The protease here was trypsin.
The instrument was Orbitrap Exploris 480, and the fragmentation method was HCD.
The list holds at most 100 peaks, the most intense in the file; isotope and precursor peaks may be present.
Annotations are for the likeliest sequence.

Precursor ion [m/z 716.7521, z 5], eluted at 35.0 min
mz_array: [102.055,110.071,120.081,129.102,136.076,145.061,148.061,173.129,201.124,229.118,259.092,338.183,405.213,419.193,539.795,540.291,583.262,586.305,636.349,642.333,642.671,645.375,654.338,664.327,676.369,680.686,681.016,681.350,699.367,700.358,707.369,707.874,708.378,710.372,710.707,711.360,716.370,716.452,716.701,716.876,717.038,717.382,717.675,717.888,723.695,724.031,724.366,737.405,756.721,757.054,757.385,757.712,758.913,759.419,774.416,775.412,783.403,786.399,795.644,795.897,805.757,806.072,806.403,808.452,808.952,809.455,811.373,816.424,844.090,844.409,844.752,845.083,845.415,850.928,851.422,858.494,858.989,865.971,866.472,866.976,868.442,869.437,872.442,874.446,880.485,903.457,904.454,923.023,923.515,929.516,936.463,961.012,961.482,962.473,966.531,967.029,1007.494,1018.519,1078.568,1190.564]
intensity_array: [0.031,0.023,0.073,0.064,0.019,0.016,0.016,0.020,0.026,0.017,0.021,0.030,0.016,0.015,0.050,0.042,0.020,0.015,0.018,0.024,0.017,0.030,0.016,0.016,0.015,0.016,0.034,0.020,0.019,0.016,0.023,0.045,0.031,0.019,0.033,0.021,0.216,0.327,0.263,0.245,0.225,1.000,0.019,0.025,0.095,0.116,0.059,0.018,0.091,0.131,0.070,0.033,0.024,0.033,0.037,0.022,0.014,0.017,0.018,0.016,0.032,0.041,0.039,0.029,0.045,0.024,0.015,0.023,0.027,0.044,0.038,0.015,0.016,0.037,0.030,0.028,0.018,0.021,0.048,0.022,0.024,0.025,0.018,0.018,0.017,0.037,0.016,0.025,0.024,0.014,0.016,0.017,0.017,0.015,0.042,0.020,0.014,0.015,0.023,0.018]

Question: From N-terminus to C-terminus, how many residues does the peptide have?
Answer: Number of residues: 31.

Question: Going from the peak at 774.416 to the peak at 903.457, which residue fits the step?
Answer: Delta = 129.041; match: glutamate (E) (residue mass 129.043).

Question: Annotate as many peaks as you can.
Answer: 757.054 y20 3+ iso1; 724.031 y19 3+ iso1; 723.695 y19 3+; 756.721 y20 3+; 120.081 immonium F; 757.385 y20 3+ iso2; 724.366 y19 3+ iso2; 539.795 y10 2+; 903.457 b8; 774.416 b7; 681.016 y18 3+ iso1; 757.712 y20 3+ iso3; 102.055 immonium E; 338.183 b3; 645.375 b6; 844.090 y22 3+; 201.124 b2; 642.333 y17 3+; 868.442 y8; 1078.568 y10; 110.071 immonium H; 583.262 b10 2+; 173.129 a2; 681.350 y18 3+ iso2; 136.076 immonium Y; 642.671 y17 3+ iso1; 904.454 b8 iso1; 680.686 y18 3+

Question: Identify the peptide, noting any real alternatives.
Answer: TVHPPLEEM[+15.9949]DFVEDYARDLVEPLNGAKEGHR
Match confidence: near certain
Competing matches: -

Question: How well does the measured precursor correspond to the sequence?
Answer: theoretical_mz=716.7493; error=+3.9 ppm.

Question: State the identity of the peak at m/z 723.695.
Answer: The peak at m/z 723.695 is y19 3+: the last 19 residues (EDYARDLVEPLNGAKEGHR), charge 3+.

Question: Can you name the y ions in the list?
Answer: y8, y10, y17, y18, y19, y20 and y22.

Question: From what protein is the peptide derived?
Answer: Methyl-coenzyme M reductase subunit gamma (mcrG, Q6LWZ6, Methanococcus maripaludis), residues 54 to 84.